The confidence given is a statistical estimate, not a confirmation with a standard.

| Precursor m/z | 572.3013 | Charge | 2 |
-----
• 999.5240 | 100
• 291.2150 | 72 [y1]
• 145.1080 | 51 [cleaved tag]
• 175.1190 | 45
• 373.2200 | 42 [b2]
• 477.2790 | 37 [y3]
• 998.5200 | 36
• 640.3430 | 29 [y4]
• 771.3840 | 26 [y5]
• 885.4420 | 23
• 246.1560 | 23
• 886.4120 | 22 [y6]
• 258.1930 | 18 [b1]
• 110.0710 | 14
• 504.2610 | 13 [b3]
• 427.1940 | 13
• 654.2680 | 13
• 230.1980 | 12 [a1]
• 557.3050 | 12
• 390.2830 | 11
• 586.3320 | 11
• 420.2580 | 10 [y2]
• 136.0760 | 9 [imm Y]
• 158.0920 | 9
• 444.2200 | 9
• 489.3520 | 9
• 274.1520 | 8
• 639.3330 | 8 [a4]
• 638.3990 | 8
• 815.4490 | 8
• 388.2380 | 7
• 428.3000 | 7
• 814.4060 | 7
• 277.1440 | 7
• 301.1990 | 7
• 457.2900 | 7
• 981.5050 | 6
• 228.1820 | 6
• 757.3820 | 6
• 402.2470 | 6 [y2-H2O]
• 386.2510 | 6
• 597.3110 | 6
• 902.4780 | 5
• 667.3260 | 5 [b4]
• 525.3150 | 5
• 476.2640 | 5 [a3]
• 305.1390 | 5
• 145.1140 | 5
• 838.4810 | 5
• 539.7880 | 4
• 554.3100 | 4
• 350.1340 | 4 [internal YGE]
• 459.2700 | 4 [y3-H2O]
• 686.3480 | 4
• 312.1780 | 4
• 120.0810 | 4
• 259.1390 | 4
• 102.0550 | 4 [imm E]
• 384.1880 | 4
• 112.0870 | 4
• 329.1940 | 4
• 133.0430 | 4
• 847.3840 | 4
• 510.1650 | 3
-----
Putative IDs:
1) (itraq4)-LDMYGEK(itraq4)	high
Modified residues: an iTRAQ 4-plex tag on the N-terminus and an iTRAQ 4-plex tag on K7
Formula: C45[13C]6H82N10[15N]2O15S
Calculated monoisotopic mass: 1142.5885 Da
Bond coverage: 6 of 6
Residues the ladder does not order: none

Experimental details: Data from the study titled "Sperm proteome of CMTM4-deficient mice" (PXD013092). Derived from Mus musculus. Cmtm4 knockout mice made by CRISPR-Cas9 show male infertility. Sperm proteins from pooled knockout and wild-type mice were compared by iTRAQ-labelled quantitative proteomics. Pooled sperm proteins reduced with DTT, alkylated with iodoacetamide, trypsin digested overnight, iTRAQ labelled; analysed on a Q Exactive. The sample: material: sperm; itraq mix: Cmtm4 knockout and wild type. The proteins were cleaved with trypsin. Note that the instrument was Q Exactive.